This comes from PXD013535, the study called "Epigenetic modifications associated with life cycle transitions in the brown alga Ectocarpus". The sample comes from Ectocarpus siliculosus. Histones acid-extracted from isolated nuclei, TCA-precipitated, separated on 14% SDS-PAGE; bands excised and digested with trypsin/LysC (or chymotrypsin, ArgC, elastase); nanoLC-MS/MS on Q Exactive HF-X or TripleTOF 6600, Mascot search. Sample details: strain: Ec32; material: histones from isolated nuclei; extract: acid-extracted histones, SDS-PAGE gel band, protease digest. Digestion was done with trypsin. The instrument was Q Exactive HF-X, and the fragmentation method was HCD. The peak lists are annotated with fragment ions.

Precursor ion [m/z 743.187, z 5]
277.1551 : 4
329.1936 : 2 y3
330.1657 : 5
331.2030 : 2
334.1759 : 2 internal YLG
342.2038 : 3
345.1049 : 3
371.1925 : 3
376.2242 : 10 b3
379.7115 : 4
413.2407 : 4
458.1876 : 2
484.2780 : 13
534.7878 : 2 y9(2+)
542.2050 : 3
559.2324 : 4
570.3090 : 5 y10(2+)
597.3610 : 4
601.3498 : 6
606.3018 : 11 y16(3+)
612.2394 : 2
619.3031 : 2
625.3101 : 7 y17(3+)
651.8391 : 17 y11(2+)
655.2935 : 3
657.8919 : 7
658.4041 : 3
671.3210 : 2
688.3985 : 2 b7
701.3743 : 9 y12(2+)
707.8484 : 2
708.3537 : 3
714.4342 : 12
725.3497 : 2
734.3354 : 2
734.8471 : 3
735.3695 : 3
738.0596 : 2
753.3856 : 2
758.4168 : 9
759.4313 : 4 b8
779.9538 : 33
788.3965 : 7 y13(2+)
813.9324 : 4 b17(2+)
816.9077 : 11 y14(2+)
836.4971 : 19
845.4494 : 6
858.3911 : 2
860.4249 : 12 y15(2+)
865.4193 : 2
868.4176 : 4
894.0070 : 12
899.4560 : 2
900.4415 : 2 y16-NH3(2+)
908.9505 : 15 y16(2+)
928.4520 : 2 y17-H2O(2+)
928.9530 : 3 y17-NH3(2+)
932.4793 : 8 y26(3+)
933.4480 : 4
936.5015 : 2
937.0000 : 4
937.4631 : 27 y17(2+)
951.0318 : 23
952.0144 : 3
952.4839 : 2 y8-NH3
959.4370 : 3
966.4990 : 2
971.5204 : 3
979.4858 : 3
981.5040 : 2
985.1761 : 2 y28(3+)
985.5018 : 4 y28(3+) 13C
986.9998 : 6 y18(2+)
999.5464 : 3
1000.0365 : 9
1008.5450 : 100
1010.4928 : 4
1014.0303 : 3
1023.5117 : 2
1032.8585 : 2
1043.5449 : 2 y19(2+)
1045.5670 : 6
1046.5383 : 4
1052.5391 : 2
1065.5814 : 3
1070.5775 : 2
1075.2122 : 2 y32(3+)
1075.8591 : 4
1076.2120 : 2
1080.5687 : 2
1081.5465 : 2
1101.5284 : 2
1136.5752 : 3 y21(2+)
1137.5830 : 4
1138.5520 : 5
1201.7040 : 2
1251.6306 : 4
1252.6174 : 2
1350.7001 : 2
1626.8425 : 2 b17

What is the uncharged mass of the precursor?
The value is 3710.899 Da, the product of (m/z − 1.00728) and 5.

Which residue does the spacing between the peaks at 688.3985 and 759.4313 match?
The interval measures 71.0328 and matches alanine (A), residue mass 71.0371.

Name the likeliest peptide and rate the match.
VLYLGAAAGTTVSHVADIVGPSGC(+71.04)VYAVEFAHRPGR
Confidence in the match: 90%

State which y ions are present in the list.
y3, y9, y10, y11, y12, y13, y14, y15, y16, y17, y18, y19, y21, y26, y28 and y32.